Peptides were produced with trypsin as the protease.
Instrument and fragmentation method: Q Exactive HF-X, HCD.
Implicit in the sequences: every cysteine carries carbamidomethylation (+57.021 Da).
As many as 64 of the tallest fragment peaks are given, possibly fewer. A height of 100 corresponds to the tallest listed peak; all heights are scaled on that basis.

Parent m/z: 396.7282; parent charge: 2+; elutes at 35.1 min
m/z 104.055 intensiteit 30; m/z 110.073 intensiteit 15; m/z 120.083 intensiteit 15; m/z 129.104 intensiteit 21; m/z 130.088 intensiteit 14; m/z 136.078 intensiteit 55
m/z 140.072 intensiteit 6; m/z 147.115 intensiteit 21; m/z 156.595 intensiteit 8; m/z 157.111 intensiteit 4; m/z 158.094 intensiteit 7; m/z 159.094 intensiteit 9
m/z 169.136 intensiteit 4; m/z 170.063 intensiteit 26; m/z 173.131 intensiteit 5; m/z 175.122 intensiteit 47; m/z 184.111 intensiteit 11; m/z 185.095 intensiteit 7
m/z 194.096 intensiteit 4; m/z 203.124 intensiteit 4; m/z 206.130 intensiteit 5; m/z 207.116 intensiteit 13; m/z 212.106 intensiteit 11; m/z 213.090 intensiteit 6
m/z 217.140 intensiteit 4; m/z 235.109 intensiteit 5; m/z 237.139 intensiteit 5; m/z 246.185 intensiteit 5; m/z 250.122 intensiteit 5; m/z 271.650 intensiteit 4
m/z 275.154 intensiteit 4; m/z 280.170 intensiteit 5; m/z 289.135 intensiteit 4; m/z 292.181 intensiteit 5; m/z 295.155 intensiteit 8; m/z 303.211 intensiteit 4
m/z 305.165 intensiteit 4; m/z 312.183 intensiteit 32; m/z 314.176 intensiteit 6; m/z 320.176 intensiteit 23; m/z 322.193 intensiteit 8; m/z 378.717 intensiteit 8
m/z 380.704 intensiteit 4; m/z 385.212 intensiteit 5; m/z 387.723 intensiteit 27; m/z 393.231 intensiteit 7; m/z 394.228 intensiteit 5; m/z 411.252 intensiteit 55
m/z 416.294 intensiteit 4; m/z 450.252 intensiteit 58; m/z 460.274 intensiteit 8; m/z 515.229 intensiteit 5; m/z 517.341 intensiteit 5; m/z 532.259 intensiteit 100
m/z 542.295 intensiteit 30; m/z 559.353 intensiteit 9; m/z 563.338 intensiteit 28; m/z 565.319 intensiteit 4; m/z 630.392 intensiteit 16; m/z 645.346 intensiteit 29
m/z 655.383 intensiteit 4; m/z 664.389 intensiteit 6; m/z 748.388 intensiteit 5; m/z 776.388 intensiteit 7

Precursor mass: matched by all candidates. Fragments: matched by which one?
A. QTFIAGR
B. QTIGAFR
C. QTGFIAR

QTIGAFR, option B. b and y ions with a match: 3 for A, 6 for B and 3 for C.

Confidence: 99%
Explained peaks: Imm-F 120.083, y1-H2O 157.111, y1-NH3 158.094, y1 175.122, b2-H2O 212.106, b2-NH3 213.090, y2-NH3 305.165, y2 322.193, precursor-H2O++ 387.723, y3 393.231, y4 450.252, y5 563.338, y6 664.389
Another precursor seems to contribute: RYPDLMVHR [z=3] - y2 312.183, b2 320.176, y3 411.252, b4 532.259, y4 542.295, b5 645.346, y5 655.383, b6 776.388